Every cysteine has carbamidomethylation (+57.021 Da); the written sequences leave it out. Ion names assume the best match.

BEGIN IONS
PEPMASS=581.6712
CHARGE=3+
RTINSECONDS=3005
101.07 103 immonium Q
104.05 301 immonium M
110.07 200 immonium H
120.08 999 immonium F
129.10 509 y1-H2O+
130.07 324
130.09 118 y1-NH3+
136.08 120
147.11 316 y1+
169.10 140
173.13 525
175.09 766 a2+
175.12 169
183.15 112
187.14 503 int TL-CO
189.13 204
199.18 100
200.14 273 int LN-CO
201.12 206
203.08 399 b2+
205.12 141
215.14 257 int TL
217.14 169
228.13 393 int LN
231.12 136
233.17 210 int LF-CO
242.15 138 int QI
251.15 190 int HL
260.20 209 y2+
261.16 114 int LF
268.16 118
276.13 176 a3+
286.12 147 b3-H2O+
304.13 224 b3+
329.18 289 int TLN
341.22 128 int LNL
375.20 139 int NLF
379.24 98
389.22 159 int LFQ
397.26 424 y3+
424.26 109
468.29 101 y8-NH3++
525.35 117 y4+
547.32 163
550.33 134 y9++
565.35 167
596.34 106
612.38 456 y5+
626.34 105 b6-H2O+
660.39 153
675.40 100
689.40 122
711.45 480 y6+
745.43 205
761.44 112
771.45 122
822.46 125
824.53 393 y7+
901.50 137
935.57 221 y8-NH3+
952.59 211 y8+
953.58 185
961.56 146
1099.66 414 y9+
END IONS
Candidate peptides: {"MATLNLFQIVSKHLK": "99%"}
Mods: none
Chemical formula: C80H135N21O20S
Calculated monoisotopic mass: 1741.9913 Da
Mass error: +0.3 ppm
Share of listed intensity explained: 70%
Observed mass: 1741.992 Da
Residues the ladder does not order: M1-A2, L4-L6

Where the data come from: Fragmentation type: HCD. Material: synthetic peptides.